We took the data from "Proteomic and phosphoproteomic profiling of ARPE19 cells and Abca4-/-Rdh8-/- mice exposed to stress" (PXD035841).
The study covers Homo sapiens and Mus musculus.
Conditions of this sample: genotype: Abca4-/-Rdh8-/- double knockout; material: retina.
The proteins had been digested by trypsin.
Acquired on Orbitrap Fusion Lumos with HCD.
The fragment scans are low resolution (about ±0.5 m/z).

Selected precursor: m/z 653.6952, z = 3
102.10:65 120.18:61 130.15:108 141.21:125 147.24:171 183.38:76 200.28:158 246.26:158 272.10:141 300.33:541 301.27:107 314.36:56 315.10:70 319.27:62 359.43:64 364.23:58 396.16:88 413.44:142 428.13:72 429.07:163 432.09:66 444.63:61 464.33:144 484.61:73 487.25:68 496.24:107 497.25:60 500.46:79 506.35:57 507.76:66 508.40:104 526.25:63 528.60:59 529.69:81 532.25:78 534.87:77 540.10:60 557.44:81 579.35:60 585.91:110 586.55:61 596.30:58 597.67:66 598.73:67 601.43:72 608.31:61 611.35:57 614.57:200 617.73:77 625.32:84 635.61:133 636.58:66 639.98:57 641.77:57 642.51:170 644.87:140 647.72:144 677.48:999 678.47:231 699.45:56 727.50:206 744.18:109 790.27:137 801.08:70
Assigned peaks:
677.48: y6
300.33: b2
678.47: y6 13C
727.50: b6 or b13(2+)
614.57: b5
147.24: y1
246.26: y2
464.33: b8(2+)
413.44: b3
130.15: y1-NH3
500.46: b4
801.08: b14(2+)
359.43: y3
120.18: immonium F
506.35: y4
First choice: LWISNLEAQNLGNFIVK (very high, 99%)
PTMs: none; Formula: C91H143N23O25; Precursor mass error: +0.6 ppm; Bond coverage: 10 of 16; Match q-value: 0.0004; Stretches of unproven order: L1-W2, L6-A8, Q9-L11, G12-N13